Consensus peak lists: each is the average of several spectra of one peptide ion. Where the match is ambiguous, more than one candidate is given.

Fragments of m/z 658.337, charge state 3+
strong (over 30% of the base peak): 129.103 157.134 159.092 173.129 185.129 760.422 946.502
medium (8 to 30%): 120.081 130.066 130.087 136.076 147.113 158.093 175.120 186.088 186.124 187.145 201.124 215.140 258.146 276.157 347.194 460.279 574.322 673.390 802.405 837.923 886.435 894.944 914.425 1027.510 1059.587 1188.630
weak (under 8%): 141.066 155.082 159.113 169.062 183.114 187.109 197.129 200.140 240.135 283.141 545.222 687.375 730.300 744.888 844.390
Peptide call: ALNADDGKEIWSVNLAEK (99%)
Modifications: none; Elemental formula: C86H137N23O30; Theoretical neutral mass: 1971.9902 Da; Share of listed intensity explained: 73%; Bond coverage: 15 of 17
Peak identities:
y1-H2O	129.103
y1-NH3	130.087
y1	147.113
a2	157.134
internal NA-CO	158.093
immonium W	159.092
internal SV-CO	159.113
b2	185.129
internal NA	186.088
internal GK	186.124
internal SV	187.109
y2-H2O	258.146
y2	276.157
y3	347.194
y4	460.279
y5	574.322
y6	673.390
y12 2+	687.375
y13 2+	744.888
y7	760.422
y14 2+	802.405
y15 2+	837.923
y16-NH3 2+	886.435
y16 2+	894.944
b9	914.425
y8	946.502
b10	1027.510
y9	1059.587
y10	1188.630

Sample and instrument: Sample species: Escherichia coli. The method of fragmentation was HCD.